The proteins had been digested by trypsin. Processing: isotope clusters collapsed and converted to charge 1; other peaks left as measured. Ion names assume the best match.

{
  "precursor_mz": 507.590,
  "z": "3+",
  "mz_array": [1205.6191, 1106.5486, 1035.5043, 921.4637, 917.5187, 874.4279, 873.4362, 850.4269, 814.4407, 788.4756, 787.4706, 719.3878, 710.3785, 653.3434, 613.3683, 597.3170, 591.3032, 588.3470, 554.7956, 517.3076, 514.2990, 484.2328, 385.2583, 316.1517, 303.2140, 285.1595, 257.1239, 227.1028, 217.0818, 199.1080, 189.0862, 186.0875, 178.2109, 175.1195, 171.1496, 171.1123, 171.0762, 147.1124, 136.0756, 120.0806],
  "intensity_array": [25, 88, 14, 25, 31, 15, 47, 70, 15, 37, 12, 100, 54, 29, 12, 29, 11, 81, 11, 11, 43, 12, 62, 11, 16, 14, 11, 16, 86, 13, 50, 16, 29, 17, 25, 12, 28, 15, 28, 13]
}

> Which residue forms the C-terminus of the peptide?
K = lysine.

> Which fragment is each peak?
mz,ion
147.1124,y(1)+
171.1123,internal VA
186.0875,internal AN
189.0862,a(2)+
217.0818,b(2)+
257.1239,internal ANA
303.2140,y(2)+
316.1517,b(3)+
517.3076,y(4)+
588.3470,y(5)+
719.3878,y(6)+
850.4269,y(7)+
921.4637,y(8)+
1035.5043,y(9)+
1106.5486,y(10)+
1205.6191,y(11)+

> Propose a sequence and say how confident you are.
TDVVANAMMAVDRK, confident, 99%

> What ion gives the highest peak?
m/z 719.3878 corresponds to y(6)+, i.e. the last 6 residues (MAVDRK), charge 1+.

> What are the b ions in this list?
b2 and b3.

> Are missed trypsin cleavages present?
The enzyme failed to cut after R13, giving a count of 1.